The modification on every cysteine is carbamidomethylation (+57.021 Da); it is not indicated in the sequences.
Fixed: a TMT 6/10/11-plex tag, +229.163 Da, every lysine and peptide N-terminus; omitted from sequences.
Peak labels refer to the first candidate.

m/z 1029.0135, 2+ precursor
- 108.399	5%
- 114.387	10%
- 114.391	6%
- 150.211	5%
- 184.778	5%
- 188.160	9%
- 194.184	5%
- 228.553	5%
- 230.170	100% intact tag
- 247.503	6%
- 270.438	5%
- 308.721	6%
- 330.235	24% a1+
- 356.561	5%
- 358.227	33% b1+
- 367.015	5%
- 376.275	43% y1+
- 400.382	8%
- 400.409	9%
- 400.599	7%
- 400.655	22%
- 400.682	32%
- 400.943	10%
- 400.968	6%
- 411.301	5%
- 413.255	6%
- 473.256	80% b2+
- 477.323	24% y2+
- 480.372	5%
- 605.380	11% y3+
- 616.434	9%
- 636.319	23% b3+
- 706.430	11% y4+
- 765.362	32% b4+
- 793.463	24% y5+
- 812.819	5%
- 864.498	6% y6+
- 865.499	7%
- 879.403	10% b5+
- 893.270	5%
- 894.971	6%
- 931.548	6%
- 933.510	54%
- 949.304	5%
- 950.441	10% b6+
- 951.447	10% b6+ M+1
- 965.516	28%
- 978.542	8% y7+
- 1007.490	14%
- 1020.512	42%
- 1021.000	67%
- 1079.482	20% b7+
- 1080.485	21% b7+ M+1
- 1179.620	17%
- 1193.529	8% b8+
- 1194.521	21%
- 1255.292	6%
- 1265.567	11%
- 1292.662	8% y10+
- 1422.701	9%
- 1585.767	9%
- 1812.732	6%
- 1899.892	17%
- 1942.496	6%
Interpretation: QDYENAENASTQTK
Confidence: 99%
PTMs: only the fixed ones; Formula: C80[13C]8H139N21[15N]2O33; Calculated monoisotopic mass: 2056.0115 Da; Precursor error: +0.5 ppm; Intensity explained: 49%; Bond coverage: 13 of 13; Measured neutral mass: 2056.012 Da

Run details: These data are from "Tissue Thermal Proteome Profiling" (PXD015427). Species sampled: Rattus norvegicus. Protein digestion was performed with trypsin. Instrument used: Q Exactive. Fragmentation used: HCD.